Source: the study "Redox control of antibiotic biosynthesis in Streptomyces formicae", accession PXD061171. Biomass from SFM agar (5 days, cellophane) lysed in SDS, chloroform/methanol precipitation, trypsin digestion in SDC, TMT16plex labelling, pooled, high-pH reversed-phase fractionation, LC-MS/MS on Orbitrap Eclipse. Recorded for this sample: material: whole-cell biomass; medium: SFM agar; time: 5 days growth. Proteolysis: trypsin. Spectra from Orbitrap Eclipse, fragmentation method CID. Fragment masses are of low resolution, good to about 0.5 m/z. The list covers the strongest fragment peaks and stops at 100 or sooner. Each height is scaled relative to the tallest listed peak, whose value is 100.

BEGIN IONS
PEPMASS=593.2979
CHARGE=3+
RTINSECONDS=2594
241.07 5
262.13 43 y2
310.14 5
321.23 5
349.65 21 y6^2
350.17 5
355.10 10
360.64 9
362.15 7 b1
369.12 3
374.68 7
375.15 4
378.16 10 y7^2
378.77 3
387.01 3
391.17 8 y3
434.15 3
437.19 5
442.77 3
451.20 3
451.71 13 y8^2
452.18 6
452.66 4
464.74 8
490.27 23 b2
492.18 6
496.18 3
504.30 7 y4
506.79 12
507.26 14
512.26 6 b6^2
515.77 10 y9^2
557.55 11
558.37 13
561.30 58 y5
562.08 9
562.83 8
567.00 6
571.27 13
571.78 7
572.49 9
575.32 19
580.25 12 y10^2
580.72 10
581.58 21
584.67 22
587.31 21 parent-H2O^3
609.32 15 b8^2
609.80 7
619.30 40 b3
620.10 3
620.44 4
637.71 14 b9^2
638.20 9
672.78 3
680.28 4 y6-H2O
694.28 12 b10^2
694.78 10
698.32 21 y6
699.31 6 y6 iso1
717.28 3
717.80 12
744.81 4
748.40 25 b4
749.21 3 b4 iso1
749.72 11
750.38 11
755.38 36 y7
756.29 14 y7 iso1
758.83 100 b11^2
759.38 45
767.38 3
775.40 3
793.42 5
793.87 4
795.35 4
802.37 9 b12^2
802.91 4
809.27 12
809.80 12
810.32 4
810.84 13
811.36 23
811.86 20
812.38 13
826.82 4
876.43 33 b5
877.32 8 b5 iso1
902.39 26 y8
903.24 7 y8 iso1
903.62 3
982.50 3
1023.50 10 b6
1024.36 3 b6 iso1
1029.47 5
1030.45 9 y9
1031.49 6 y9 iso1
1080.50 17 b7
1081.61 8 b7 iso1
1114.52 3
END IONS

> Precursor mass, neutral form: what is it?
The m/z less the proton mass (1.00728), all multiplied by 3, is 1776.872 Da.

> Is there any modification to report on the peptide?
Yes, record a TMTpro tag on the N-terminus.

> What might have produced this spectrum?
[+304.2071]-GQEEQFGHGIESR
Match probability: 99%